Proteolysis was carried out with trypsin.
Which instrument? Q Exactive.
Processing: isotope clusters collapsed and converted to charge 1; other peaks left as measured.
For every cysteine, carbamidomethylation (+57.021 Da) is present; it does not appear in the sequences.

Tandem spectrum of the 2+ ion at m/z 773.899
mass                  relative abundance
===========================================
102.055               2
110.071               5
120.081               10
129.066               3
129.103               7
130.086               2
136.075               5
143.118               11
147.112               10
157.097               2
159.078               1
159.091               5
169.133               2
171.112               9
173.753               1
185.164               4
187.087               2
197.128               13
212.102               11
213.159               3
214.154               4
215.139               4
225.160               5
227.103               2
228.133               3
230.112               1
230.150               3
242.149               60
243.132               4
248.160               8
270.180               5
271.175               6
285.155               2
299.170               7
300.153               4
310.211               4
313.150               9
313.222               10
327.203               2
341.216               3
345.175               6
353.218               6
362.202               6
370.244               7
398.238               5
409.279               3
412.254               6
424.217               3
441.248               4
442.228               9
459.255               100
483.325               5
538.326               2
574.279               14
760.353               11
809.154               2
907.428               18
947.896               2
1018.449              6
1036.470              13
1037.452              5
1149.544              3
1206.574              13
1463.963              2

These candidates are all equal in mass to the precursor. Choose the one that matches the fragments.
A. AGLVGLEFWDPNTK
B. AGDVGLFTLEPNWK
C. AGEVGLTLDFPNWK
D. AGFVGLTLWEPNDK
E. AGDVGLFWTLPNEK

Answer A: AGLVGLEFWDPNTK. Ion matches (b and y): 14 for A, 2 for B, 2 for C, 2 for D and 2 for E.

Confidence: 99%
Explained peaks:
| m/z | ion |
|---|---|
| 459.255 | y4 |
| 242.149 | b3 |
| 907.428 | y7 |
| 574.279 | y5 |
| 1036.470 | y8 |
| 1206.574 | y10 |
| 143.118 | int(GL-CO) |
| 760.353 | y6 |
| 212.102 | int(PN) |
| 120.081 | imm. F |
| 313.222 | a4 |
| 147.112 | y1 |
| 171.112 | int(GL) |
| 442.228 | y4-NH3 |
| 313.150 | int(PNT) |
| 248.160 | y2 |
| 129.103 | y1-H2O |
| 370.244 | a5 |
| 362.202 | y3 |
| 345.175 | y3-NH3 |
| 159.091 | imm. W |
| 398.238 | b5 |
| 270.180 | int(GLV) |
| 185.164 | int(LV-CO) |
| 441.248 | y4-H2O |
| 300.153 | int(GLE) |
| 215.139 | int(LE-CO) |
| 214.154 | a3 |
| 243.132 | int(LE) |
| 230.150 | y2-H2O |
| 213.159 | int(LV) |
| 341.216 | b4 |
| 129.066 | b2 |
| 1149.544 | y9 |
| 327.203 | int(GLVG) |
| 130.086 | y1-NH3 |
| 102.055 | imm. E |
| 157.097 | int(VG) |